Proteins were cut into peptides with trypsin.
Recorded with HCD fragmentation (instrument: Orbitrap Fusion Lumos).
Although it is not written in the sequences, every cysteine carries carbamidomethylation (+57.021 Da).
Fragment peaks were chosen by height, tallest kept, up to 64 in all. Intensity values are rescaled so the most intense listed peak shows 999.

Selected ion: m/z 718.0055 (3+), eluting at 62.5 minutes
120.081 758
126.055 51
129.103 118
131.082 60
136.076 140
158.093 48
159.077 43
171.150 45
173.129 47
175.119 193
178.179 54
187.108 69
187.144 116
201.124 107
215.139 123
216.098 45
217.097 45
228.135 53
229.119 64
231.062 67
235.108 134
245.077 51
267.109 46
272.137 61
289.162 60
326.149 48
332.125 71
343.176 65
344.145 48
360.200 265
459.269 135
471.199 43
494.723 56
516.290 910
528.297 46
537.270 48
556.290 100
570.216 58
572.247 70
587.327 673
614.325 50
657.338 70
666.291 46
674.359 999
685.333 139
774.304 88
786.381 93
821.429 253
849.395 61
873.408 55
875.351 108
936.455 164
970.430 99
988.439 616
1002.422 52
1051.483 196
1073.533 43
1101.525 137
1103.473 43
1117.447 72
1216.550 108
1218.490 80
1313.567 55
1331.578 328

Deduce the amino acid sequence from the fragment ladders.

The precursor at m/z 718.0055 with charge 3+ has a neutral mass of 2150.995 Da.

y ladder (C-terminus first), start = water + proton (19.018):
y1 175.119: +156.101 = R
y2 289.162: +114.043 = N
y3 360.200: +71.038 = A
y4 459.269: +99.069 = V
y5 516.290: +57.021 = G
y6 587.327: +71.037 = A
y7 674.359: +87.032 = S
y8 821.429: +147.070 = F
y9 936.455: +115.026 = D
y10 1051.483: +115.028 = tentatively D
Delta (MH+ - last y): 1100.52 = a gap of unknown composition

Stepping through the b ions from the N-terminus, beginning from a proton (1.007):
b2 215.139: +214.132 = a gap that could be L/I + T
b ion 556.290: +341.151 = a gap of unknown composition
b ion 685.333: +129.043 = E
b ion 786.381: +101.048 = T
b ion 873.408: +87.027 = S
b ion 988.439: +115.031 = tentatively D
b ion 1101.525: +113.086 = L/I
b ion 1216.550: +115.025 = tentatively D
b ion 1331.578: +115.028 = D

These singly charged ions give only part of the sequence: [214.132][341.151]ETS[115.031]L[115.025]DFSAGVANR. L = Leu or Ile.

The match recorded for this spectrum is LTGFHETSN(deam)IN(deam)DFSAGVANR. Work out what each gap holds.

- LT: calculated 214.132, observed 214.132
- GFH: calculated 341.149, observed 341.151
- N(deam): calculated 115.027, observed 115.031
- N(deam): calculated 115.027, observed 115.025
Peptide mass: 2150.987 Da (calculated).

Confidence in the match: 0.99
Peak labels:
| m/z | ion |
|---|---|
| 120.081 | Imm-F |
| 131.082 | internal-TG-CO |
| 158.093 | y1-NH3 |
| 159.077 | internal-TG |
| 175.119 | y1 |
| 187.144 | a2 |
| 201.124 | internal-N(deam)I-CO |
| 215.139 | b2 |
| 216.098 | internal-SAG |
| 217.097 | internal-FS-H2O |
| 228.135 | internal-AGV |
| 229.119 | internal-N(deam)I |
| 231.062 | internal-N(deam)D |
| 235.108 | internal-FS |
| 267.109 | internal-HE |
| 272.137 | y2-NH3 |
| 289.162 | y2 |
| 344.145 | internal-N(deam)IN(deam) |
| 360.200 | y3 |
| 459.269 | y4 |
| 471.199 | internal-GFHE |
| 494.723 | b9^2+ |
| 516.290 | y5 |
| 528.297 | a5 |
| 556.290 | b5 |
| 587.327 | y6 |
| 657.338 | y7-NH3 |
| 666.291 | b12^2+ |
| 674.359 | y7 |
| 685.333 | b6 |
| 786.381 | b7 |
| 821.429 | y8 |
| 873.408 | b8 |
| 936.455 | y9 |
| 970.430 | b9-H2O |
| 988.439 | b9 |
| 1051.483 | y10 |
| 1073.533 | a10 |
| 1101.525 | b10 |
| 1216.550 | b11 |
| 1313.567 | b12-H2O |
| 1331.578 | b12 |